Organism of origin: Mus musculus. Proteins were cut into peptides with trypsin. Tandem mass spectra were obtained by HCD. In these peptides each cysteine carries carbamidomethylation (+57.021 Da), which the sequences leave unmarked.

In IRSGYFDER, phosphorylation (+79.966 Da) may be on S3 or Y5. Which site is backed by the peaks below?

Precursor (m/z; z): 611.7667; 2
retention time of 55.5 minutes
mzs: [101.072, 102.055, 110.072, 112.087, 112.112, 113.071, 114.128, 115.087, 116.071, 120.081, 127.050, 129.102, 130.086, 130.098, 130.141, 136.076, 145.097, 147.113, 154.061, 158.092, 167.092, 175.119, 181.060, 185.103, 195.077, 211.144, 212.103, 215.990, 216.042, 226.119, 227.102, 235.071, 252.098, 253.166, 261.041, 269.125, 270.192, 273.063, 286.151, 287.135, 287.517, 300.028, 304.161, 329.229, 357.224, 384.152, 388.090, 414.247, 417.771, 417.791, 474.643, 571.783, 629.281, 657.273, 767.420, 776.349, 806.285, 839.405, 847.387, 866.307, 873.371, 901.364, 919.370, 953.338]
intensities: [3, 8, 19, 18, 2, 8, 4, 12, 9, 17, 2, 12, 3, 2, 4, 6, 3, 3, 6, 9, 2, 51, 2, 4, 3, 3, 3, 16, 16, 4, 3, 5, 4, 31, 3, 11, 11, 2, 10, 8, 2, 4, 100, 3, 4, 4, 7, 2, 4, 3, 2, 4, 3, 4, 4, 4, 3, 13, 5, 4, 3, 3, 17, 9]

Y5 fits b3 at 357.224, b4 at 414.247 and y6 at 866.307; the alternative, S3, fails to. site: Y5 | peptide: IRSGY[Phospho]FDER.

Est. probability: 0.99
Labelled peaks: 175.12 = y1; 304.16 = y2; 866.31 = y6; 953.34 = y7; 270.19 = b2; 357.22 = b3; 414.25 = b4; 657.27 = b5; 919.37 = b7; 158.09 = y1-NH3; 286.15 = y2-H2O; 287.14 = y2-NH3; 253.17 = b2-NH3; 901.36 = b7-H2O; 329.23 = a3; 629.28 = a5; 388.09 = SGY[Phospho] internal; 102.06 = immonium E; 112.09 = immonium R-NH3; 120.08 = immonium F; 136.08 = immonium Y; 216.04 = immonium Y(ph)